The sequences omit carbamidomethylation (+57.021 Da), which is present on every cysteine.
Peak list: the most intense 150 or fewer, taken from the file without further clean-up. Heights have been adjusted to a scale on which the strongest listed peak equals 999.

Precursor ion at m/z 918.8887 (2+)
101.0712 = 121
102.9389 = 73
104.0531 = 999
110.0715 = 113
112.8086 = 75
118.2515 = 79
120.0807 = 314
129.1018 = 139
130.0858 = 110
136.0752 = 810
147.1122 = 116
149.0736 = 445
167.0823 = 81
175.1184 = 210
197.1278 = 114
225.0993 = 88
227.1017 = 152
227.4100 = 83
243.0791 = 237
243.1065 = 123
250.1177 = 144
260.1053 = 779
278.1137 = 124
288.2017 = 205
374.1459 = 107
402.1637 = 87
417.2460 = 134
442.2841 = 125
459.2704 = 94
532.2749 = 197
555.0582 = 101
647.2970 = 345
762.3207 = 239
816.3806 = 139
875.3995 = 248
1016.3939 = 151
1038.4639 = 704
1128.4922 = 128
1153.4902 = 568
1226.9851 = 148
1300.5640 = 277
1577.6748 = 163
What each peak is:
175.1184,y1
288.2017,y2
417.2460,y3
532.2749,y4
647.2970,y5
762.3207,y6
875.3995,y7
1038.4639,y8
1153.4902,y9
1300.5640,y10
1577.6748,y12
260.1053,b2
374.1459,b3
243.0791,b2-NH3
243.1065,int. QN
250.1177,int. NY-CO
278.1137,int. NY
101.0712,imm(Q)
104.0531,imm(M)
120.0807,imm(F)
136.0752,imm(Y)
Possible peptides:
- MQNYFDYIDDDELR | 0.99
Modified residues: none | Chemical formula: C80H113N19O29S | Calculated monoisotopic mass: 1835.7672 Da | Error: -2.4 ppm | Source protein: ArgE/DapE family peptidase (HMPREF9195_00564, A0AA87NTJ9) | Observed mass: 1835.763 Da | Residues the ladder does not order: M1-Q2

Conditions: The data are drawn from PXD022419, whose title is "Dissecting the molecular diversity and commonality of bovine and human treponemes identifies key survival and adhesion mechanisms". Recorded for this sample: material: cell pellet. The peptides result from digestion with trypsin. These spectra were measured on Q Exactive.